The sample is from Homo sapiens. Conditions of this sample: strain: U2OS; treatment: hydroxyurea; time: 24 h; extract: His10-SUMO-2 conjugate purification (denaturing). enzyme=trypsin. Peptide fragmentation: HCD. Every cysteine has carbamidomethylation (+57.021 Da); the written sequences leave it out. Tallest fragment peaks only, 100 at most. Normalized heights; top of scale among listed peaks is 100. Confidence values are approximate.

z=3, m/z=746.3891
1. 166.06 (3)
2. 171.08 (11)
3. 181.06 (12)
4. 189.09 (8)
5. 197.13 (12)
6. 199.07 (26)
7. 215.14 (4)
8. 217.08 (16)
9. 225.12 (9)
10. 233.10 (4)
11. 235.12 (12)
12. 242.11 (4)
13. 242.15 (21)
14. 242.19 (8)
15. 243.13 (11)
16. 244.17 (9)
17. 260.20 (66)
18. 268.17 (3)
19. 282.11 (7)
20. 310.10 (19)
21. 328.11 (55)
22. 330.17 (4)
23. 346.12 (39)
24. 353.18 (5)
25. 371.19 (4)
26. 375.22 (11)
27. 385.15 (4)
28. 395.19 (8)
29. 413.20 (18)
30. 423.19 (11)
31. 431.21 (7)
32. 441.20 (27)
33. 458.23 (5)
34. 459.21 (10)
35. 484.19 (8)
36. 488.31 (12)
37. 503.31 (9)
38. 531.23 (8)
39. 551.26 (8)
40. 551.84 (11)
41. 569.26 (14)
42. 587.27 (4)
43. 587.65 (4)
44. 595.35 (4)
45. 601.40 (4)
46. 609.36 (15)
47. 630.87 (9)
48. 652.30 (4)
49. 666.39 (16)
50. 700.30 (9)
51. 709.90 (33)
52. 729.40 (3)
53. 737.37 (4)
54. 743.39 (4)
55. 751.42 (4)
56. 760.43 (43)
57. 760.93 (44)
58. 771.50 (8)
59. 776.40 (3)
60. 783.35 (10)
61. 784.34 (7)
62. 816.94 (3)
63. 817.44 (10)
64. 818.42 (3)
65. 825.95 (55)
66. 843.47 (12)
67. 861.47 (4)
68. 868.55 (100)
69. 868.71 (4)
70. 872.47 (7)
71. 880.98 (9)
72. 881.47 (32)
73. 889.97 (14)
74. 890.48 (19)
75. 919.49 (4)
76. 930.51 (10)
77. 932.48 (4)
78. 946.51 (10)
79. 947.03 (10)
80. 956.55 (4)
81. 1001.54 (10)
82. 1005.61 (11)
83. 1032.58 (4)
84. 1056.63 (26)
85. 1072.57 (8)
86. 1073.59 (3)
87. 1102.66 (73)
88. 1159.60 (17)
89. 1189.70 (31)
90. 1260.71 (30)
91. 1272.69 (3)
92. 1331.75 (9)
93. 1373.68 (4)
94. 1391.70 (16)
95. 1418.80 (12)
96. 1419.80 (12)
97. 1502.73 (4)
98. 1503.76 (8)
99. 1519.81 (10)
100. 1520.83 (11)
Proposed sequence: ESELQMTSAASPHPGLLLDLK
Certainty: high
Modified residues: none; Calculated mass: 2236.1409 Da; Share of listed intensity explained: 72%; Bonds covered: 17 of 20; From protein: Zinc finger protein 106 (ZNF106, Q9H2Y7); Residues: 651-671; Precursor neutral mass: 2236.145 Da
Marked peaks:
189.09: a2
199.07: b2-H2O
215.14: int. EL-CO
217.08: b2
225.12: int. EL-H2O
233.10: int. MT
235.12: int. PH
242.15: int. LQ
242.19: y2-H2O
243.13: int. EL
260.20: y2
268.17: int. PGL
328.11: b3-H2O
330.17: int. SEL
346.12: b3
353.18: int. ELQ-H2O
371.19: int. ELQ
375.22: y3
431.21: a4
441.20: b4-H2O
458.23: int. SELQ
459.21: b4
488.31: y4
503.31: y9²⁺
551.84: y10²⁺
569.26: b5-H2O
587.27: b5
595.35: y11²⁺
601.40: y5
609.36: int. PGLLLD
630.87: y12²⁺
666.39: y13²⁺
700.30: b6-H2O
709.90: y14²⁺
751.42: y15-H2O²⁺
760.43: y15²⁺
760.93: y15²⁺ isotope
771.50: y7
816.94: y16-H2O²⁺
817.44: y16-NH3²⁺
825.95: y16²⁺
868.55: y8
880.98: y17-H2O²⁺
881.47: y17-NH3²⁺
889.97: y17²⁺
946.51: y18²⁺
1005.61: y9
1102.66: y10
1189.70: y11
1260.71: y12
1331.75: y13
1418.80: y14
1419.80: y14 isotope